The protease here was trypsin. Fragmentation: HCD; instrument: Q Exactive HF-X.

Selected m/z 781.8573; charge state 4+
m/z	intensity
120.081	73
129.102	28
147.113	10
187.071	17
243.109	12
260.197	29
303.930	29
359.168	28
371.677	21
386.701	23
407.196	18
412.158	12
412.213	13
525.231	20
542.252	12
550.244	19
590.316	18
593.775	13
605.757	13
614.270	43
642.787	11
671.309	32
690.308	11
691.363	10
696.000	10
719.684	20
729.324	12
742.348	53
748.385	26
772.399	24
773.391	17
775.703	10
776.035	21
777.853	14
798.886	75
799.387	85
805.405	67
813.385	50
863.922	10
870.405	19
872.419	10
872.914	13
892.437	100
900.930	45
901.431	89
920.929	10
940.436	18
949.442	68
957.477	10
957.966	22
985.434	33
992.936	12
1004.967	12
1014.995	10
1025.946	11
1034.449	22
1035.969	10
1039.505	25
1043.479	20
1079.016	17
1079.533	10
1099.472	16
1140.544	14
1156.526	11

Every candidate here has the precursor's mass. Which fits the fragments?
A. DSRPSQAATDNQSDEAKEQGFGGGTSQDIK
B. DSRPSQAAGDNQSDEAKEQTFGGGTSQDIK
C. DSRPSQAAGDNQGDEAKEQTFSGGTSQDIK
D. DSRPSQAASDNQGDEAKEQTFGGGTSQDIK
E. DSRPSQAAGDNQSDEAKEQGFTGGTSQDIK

It is C, DSRPSQAAGDNQGDEAKEQTFSGGTSQDIK.

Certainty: 99%
Peak labels:
mz,ion
120.081,immonium F
129.102,y1-H2O
147.113,y1
243.109,internal NQ
260.197,y2
359.168,b3
371.677,b7++
407.196,b8++
550.244,b11++
590.316,y5
605.757,b12-NH3++
614.270,b12++
642.787,b13++
671.309,b6
691.363,y6
742.348,b7
748.385,y7
798.886,y15++
799.387,y15++ isotope
805.405,y8
813.385,b8
870.405,b9
892.437,y9
920.929,y17++
940.436,y18-H2O++
949.442,y18++
985.434,b10
992.936,b19++
1004.967,y19-NH3++
1034.449,b20-H2O++
1039.505,y10
1099.472,b11
1140.544,y11
1156.526,y22++